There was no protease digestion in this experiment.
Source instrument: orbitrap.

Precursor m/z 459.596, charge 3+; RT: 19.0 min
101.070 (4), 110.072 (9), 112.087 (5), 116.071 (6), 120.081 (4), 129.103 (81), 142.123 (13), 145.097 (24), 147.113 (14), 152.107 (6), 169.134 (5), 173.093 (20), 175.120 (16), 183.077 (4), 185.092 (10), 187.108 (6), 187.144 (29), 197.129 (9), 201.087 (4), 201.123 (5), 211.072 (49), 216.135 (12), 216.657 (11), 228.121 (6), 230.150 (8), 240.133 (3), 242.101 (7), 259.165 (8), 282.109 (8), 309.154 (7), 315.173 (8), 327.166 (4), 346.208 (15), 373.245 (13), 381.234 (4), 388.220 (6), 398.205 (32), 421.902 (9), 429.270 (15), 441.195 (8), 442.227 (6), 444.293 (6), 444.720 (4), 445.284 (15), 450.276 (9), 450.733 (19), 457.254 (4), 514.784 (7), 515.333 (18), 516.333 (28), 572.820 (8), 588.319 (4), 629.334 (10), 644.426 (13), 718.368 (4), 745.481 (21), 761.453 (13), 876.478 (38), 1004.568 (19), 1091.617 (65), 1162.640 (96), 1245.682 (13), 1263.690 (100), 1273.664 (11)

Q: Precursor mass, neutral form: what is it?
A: 1375.766 Da, found by subtracting 1.00728 from the m/z and multiplying the difference by 3.

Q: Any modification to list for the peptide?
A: No, none to report.

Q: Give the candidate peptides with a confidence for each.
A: {"LTASKDSTKVAGAK": "confident, 99%"}

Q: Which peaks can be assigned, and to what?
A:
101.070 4 ?
110.072 9 ?
112.087 5 ?
116.071 6 ?
120.081 4 ?
129.103 81 y1-H2O
142.123 13 ?
145.097 24 int. TA-CO
147.113 14 y1
152.107 6 ?
169.134 5 ?
173.093 20 int. TA
175.120 16 ?
183.077 4 ?
185.092 10 ?
187.108 6 ?
187.144 29 a2
197.129 9 b2-H2O
201.087 4 ?
201.123 5 y2-NH3
211.072 49 ?
216.135 12 int. SK
216.657 11 ?
228.121 6 ?
230.150 8 int. TK
240.133 3 ?
242.101 7 ?
259.165 8 ?
282.109 8 ?
309.154 7 ?
315.173 8 ?
327.166 4 ?
346.208 15 y4
373.245 13 ?
381.234 4 y8++
388.220 6 y12+++
398.205 32 ?
421.902 9 y13+++
429.270 15 ?
441.195 8 ?
442.227 6 ?
444.293 6 ?
444.720 4 ?
445.284 15 y5
450.276 9 ?
450.733 19 ?
457.254 4 ?
514.784 7 ?
515.333 18 ?
516.333 28 ?
572.820 8 y12-H2O++
588.319 4 ?
629.334 10 ?
644.426 13 ?
718.368 4 ?
745.481 21 ?
761.453 13 y8
876.478 38 y9
1004.568 19 y10
1091.617 65 y11
1162.640 96 y12
1245.682 13 y13-H2O
1263.690 100 y13
1273.664 11 ?